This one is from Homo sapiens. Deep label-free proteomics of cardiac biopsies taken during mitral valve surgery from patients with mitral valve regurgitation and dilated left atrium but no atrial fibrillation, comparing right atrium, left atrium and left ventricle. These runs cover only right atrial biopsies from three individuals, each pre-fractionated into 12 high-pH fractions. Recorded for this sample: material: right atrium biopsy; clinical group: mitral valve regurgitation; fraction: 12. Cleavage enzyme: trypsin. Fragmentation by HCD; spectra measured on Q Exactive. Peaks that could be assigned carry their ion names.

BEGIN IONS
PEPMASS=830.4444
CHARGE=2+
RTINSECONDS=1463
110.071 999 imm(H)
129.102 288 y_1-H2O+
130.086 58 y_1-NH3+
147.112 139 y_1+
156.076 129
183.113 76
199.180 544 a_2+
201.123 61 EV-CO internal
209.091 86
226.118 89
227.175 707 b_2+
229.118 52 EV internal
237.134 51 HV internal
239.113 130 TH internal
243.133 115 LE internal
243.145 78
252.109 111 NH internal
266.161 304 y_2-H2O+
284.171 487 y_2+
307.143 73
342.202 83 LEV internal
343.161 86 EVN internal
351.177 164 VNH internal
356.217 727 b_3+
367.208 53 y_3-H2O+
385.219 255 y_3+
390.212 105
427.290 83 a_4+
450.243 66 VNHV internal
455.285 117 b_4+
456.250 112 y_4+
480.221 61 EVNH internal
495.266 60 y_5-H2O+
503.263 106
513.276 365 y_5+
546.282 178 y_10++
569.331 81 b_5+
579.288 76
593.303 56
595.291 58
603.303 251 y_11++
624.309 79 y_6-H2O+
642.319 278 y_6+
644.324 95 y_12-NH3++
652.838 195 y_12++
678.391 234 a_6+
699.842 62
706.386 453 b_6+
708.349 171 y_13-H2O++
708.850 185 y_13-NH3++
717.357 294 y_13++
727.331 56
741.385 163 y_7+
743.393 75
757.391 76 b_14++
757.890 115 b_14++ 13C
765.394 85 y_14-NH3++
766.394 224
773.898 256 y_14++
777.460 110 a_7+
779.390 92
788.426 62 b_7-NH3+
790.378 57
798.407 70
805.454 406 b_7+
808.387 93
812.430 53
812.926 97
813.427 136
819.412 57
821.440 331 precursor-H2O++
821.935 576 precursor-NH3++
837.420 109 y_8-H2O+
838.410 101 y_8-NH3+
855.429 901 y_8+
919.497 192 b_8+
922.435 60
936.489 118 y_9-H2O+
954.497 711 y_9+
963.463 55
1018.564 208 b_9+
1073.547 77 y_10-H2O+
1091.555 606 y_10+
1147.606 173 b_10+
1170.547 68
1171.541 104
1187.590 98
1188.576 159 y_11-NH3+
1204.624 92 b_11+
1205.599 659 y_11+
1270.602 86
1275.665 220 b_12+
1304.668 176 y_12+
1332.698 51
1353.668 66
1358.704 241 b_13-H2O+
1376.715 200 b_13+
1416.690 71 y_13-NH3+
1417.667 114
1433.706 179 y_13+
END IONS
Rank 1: ILEVNHVNVEGATHK (near certain, 99%)
PTMs: none
Elemental formula: C72H118N22O23
Precursor mass error: +0.1 ppm
Share of listed intensity explained: 86%
Bonds covered: 14 of 14
Protein: Sorting nexin-27 (SNX27, Q96L92)
Position in protein: 101-115
Order not shown by the fragments: none